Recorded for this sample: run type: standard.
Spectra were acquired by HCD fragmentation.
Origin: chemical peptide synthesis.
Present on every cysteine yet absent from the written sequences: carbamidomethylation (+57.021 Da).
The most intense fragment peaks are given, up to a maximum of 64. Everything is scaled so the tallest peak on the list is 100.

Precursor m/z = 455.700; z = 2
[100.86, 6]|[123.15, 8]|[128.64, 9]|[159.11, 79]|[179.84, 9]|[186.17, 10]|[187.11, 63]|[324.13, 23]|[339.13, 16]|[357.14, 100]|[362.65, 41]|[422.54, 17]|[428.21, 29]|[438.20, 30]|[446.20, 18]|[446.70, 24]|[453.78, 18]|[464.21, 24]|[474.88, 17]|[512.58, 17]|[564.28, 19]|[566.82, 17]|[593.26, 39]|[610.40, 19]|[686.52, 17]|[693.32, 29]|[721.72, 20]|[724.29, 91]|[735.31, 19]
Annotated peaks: 724.29 -> y6; 159.11 -> a2; 187.11 -> b2; 362.65 -> y6 2+; 593.26 -> y5; 446.70 -> parent-H2O 2+; 464.21 -> y4; 446.20 -> y4-H2O
Proposed sequence: SVMESSDR [90%]
Modified residues: none
Formula: C34H59N11O16S
Calculated monoisotopic mass: 909.3862 Da
Matched intensity: 46%
Residues whose order the peaks leave open: S1-V2, S5-R8